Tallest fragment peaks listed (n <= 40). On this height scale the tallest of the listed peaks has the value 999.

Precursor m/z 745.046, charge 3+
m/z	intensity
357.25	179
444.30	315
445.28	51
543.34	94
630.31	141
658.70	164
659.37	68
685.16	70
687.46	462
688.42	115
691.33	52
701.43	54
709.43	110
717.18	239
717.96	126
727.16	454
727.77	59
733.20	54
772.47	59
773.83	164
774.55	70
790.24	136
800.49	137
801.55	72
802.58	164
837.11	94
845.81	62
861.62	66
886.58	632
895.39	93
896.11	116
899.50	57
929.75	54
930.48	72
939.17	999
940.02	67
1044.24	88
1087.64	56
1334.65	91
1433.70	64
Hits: {"MDDLESVASDLSAVLGSVSPIK": 0.90}
Modifications: none | Theoretical neutral mass: 2232.1195 Da | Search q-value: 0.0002 | Observed mass: 2232.116 Da | Order not shown by the fragments: M1-S6, A8-A13, P20-I21
Fragment matches: y3 (357.25) | y4 (444.30) | y4 isotope (445.28) | y5 (543.34) | y6 (630.31) | b13-H2O^2+ (658.70) | y7 (687.46) | y7 isotope (688.42) | b6 (691.33) | b14^2+ (717.18) | b15^2+ (773.83) | b7 (790.24) | y8 (800.49) | y8 isotope (801.55) | b16^2+ (802.58) | b17-H2O^2+ (837.11) | b17^2+ (845.81) | b18-H2O^2+ (886.58) | b18^2+ (895.39) | y9 (899.50) | b19^2+ (939.17) | b21^2+ (1044.24) | b13 (1334.65) | b14 (1433.70)

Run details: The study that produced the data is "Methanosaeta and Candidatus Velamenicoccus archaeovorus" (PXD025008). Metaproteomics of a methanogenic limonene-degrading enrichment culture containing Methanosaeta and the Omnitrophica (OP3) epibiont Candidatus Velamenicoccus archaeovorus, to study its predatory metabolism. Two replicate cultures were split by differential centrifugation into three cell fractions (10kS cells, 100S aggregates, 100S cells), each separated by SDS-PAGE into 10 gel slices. Sample conditions: run type: fraction series; organism: Methanosaeta and Candidatus Velamenicoccus archaeovorus (enrichment culture); material: cells; medium: methanogenic medium with limonene as carbon source; extract: 10 000 S pellet (10kS cells); fraction: gel slice 01. Proteins were digested with trypsin. The measurements used LTQ Orbitrap Velos as the mass spectrometer and CID for fragmentation. Expect fragment mass errors of up to 0.5 m/z.